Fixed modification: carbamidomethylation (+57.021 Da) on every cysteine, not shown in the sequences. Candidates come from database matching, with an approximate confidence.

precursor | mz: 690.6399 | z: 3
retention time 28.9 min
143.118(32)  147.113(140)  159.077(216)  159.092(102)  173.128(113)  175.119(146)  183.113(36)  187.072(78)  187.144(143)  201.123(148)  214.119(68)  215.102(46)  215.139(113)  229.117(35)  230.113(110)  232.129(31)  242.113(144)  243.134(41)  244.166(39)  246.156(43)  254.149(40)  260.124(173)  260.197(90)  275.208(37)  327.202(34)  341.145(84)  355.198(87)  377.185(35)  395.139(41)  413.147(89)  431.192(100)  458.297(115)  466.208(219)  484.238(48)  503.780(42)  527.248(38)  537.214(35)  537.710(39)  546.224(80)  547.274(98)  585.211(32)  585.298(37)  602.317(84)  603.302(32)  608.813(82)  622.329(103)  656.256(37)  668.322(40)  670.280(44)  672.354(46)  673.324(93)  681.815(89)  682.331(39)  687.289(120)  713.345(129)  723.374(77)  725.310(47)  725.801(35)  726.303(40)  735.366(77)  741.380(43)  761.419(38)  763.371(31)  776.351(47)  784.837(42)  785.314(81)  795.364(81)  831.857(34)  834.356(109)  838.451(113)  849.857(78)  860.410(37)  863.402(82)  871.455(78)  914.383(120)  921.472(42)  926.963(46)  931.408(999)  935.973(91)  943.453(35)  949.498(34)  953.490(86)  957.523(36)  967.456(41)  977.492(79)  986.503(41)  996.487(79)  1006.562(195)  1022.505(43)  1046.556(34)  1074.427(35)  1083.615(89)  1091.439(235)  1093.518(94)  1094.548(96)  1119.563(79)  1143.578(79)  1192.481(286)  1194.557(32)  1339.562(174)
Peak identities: y_1 = 147.113; y_5 = 687.289; y_6 = 834.356; y_7 = 931.408; y_7++ = 466.208; y_8 = 1091.439; y_8++ = 546.224; y_9 = 1192.481; y_10 = 1339.562; y_10++ = 670.280; y_12++ = 784.837; b_2 = 159.077; b_3 = 260.124; b_6 = 603.302; y_7-NH3 = 914.383; y_8-H2O++ = 537.214; y_8-NH3++ = 537.710; y_11-H2O++ = 725.310; y_11-NH3++ = 725.801; b_3-H2O = 242.113; b_4-H2O = 355.198; b_5-H2O = 484.238; b_7-H2O = 713.345; b_8-H2O = 860.410; a_3 = 232.129; internal-TL-CO = 187.144; internal-TL = 215.139; internal-TQ = 230.113; internal-LE = 243.134; y_11-NH3++ isotope = 726.303
Assignment: TGTLETQFTCPFCNHEK, 99%
Modified residues: only the fixed ones | Molecular formula: C88H132N24O30S2 | Mass error: -0.2 ppm | Explained intensity: 47% | Taxon: Homo sapiens | Residues whose order the peaks leave open: T1-G2, L4-E5, C13-E16

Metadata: Sample species: Homo sapiens. Conditions of this sample: run type: fraction series; strain: Hep3B; material: cells; health: hepatocellular carcinoma; method: Q Exactive, data-dependent LC-MS/MS; fraction: fraction 6. The data were collected using HCD fragmentation.